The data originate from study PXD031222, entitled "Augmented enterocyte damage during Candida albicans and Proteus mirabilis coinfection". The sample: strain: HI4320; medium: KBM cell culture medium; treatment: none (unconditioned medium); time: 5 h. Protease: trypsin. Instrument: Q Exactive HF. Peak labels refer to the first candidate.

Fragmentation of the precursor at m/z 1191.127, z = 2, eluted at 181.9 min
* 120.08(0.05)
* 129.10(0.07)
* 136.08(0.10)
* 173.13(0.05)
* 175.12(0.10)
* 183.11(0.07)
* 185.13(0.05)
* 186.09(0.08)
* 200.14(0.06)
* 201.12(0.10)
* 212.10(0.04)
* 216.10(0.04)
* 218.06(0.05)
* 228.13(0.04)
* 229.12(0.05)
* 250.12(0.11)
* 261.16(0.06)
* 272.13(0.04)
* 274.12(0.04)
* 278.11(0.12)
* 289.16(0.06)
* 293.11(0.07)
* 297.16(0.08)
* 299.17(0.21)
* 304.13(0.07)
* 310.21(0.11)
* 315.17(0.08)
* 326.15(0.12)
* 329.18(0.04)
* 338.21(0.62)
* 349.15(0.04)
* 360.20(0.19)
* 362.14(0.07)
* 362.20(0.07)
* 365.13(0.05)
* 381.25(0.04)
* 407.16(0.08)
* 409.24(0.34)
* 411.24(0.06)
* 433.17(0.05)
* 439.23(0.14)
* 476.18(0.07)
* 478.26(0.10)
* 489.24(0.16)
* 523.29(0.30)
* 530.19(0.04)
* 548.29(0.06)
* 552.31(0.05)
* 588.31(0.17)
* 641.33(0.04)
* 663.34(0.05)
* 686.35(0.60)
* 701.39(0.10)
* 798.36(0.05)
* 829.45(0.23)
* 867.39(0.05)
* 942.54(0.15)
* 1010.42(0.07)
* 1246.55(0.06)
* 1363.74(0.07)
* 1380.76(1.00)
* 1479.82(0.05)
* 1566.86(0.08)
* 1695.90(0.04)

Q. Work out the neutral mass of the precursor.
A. Subtract 1.00728 from the m/z and multiply the result by 2: 2380.239 Da.

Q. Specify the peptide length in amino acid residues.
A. It contains 22 residues.

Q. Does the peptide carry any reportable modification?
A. Yes. Modification(s): cyclisation to pyroglutamate on the N-terminus.

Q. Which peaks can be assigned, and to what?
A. 175.12 y1 +R, 289.16 y2 +N, 360.20 y3 +A, 489.24 y4 +E, 588.31 y5 +V, 701.39 y6 +I, 829.45 y8 +GA, 942.54 y9 +I, 1380.76 y13, 1479.82 y14 +V, 1566.86 y15 +S, 1695.90 y16 +E, 338.21 b3 +[-17.0265]-QLL, 409.24 b4 +A, 523.29 b5 +N, 686.35 b6 +Y, 272.13 y2-NH3, 1363.74 y13-NH3, 798.36 b7-NH3, 310.21 a3, 381.25 a4, 185.13 internal-LA, 186.09 internal-AN, 200.14 internal-NI-CO, 212.10 internal-PN, 228.13 internal-NI, 229.12 internal-VE, 250.12 internal-NY-CO, 278.11 internal-NY, 293.11 internal-YE, 299.17 internal-LAN, 326.15 internal-PNN, 349.15 internal-ANY, 407.16 internal-NYE, 439.23 internal-PNNI, 552.31 internal-PNNII, 136.08 imm(Y)

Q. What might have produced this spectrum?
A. [-17.0265]-QLLANYESVPNNIIGAIVEANR (confidence 0.99)
Apparently also in the isolation window: VTNLTDYGC[+57.0215]FVEIEEGVEGLVHVSEMDWTNK [z=3] - 201.12 b2, 261.16 y2, 315.17 b3, 362.20 y3, 548.29 y4, 1246.55 y10